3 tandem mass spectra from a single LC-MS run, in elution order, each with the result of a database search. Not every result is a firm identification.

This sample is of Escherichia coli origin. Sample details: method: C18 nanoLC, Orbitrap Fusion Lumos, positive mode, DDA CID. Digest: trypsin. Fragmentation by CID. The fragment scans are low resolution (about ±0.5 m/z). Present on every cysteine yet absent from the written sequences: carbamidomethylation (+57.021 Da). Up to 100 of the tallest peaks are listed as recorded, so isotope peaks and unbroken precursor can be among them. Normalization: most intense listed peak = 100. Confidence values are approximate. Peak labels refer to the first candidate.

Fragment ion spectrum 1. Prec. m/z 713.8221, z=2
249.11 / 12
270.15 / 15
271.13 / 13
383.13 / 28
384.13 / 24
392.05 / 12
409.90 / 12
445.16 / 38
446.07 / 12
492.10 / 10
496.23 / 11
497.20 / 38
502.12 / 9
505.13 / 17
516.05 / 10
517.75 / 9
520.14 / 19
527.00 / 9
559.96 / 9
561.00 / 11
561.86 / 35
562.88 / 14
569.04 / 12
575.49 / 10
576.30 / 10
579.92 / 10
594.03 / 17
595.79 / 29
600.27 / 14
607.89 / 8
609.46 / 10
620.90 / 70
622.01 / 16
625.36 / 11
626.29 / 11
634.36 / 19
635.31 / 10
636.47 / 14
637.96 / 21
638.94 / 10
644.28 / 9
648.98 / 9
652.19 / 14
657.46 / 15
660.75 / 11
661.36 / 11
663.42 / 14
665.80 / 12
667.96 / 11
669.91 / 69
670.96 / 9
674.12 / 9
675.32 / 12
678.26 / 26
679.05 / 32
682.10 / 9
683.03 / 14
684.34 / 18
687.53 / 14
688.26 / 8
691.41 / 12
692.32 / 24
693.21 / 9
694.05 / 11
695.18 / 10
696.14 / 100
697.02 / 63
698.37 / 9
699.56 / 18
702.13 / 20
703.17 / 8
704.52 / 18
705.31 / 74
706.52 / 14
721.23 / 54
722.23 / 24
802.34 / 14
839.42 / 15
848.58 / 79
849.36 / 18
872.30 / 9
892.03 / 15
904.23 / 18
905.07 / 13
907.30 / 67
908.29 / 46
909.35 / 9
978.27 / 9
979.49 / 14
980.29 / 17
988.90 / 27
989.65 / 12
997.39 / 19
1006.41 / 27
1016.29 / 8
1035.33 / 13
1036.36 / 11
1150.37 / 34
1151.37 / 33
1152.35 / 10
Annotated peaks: 249.11: a2+; 392.05: b3+; 492.10: a5+; 502.12: b5-H2O+; 505.13: y4+; 520.14: b5+; 634.36: y5+; 635.31: y5+ isotope; 688.26: b6-H2O+; 721.23: y6+; 722.23: y6+ isotope; 904.23: b8-H2O+; 905.07: b8-H2O+ isotope; 907.30: y7+; 908.29: y7+ isotope; 978.27: y8+; 1035.33: y9+; 1036.36: y9+ isotope; 1150.37: y10+
Ranked matches:
  LYDGAWSEW(+15.99)GAR	likely, 75%

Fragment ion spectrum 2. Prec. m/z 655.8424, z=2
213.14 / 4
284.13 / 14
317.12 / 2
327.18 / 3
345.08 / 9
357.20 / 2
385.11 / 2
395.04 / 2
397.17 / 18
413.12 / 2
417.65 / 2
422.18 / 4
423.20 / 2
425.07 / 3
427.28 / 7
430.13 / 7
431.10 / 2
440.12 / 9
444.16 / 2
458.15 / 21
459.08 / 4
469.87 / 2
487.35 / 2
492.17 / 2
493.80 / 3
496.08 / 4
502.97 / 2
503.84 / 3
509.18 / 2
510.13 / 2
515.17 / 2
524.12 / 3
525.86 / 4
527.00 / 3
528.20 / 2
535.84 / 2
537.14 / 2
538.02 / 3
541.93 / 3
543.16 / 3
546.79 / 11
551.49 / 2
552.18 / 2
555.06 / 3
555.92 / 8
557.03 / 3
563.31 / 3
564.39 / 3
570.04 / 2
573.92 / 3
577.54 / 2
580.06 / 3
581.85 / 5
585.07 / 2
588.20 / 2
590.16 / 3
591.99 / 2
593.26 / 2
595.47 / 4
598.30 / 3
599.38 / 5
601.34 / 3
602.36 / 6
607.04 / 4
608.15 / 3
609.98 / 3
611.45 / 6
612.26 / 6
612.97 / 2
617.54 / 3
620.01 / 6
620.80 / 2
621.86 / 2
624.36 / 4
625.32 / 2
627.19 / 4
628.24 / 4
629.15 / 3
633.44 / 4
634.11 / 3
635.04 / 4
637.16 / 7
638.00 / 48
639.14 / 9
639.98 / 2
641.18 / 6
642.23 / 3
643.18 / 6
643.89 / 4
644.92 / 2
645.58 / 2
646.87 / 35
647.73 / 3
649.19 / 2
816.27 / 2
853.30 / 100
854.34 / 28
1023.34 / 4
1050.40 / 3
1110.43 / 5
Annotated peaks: 317.12: a4+; 345.08: b4+; 425.07: y3+; 430.13: a5+; 440.12: b5-H2O+; 458.15: b5+; 459.08: b5+ isotope; 496.08: y4+; 546.79: y10-H2O++; 555.92: y10++; 643.18: y5+; 646.87: p-H2O++; 853.30: y7+; 854.34: y7+ isotope; 1023.34: y9+; 1110.43: y10+
Ranked matches:
  ISSGLPIFAM(+31.99)SR	very likely, 85%

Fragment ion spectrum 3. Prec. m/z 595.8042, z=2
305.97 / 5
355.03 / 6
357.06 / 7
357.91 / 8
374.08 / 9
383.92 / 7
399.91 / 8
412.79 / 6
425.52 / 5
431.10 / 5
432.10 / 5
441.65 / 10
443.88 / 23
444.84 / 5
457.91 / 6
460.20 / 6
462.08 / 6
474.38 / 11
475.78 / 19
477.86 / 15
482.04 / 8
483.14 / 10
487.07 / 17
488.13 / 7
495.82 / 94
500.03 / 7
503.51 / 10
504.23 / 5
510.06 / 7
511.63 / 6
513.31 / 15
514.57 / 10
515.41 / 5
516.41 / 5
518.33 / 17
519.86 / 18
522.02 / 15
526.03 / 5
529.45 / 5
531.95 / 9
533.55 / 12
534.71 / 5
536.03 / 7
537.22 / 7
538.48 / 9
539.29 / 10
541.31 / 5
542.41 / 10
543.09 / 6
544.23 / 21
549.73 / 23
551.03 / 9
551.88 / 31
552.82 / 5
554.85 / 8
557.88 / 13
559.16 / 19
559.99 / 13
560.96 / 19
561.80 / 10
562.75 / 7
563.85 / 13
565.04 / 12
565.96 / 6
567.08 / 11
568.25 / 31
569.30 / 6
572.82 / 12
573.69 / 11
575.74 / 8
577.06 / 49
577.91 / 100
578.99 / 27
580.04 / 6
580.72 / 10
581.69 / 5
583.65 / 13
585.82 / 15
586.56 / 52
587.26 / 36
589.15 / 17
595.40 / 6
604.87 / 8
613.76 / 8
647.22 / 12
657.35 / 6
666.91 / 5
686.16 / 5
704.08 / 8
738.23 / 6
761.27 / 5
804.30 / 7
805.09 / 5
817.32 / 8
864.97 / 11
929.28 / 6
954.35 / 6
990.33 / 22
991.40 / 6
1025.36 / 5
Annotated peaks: 374.08: y3+; 487.07: y4+; 488.13: y4+ isotope; 495.82: y8++; 544.23: y5+; 586.56: p-H2O++; 647.22: b5+; 657.35: y6+; 686.16: b6-H2O+; 704.08: b6+; 804.30: y7+; 817.32: b7+; 954.35: b8+; 990.33: y8+; 991.40: y8+ isotope; 1025.36: b9+
Ranked matches:
  SIWM(+15.99)IGLHAF	very likely, 95%